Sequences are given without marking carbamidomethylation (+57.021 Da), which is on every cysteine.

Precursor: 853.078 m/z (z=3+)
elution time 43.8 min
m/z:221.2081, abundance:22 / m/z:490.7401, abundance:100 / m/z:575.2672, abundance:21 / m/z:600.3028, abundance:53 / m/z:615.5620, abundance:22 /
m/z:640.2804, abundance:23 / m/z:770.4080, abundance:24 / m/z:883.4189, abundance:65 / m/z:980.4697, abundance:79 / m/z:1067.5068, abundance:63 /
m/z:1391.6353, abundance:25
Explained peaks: {"y10++": 490.7401, "b12++": 575.2672, "y6": 600.3028, "y9": 883.4189, "y10": 980.4697, "y11": 1067.5068, "b14": 1391.6353}
Top hit: VAEGEDSHAGPVELVSPPADAPAGER
Reliability: 60%
Neutral mass: 2556.212 Da

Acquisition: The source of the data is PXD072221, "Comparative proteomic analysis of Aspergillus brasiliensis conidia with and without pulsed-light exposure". Organism(s): Aspergillus brasiliensis CBS 101740. Sample details: strain: CBS 101740; material: conidia; treatment: untreated control; dose: 0 J/cm2. enzyme=trypsin. The instrument was Q Exactive HF.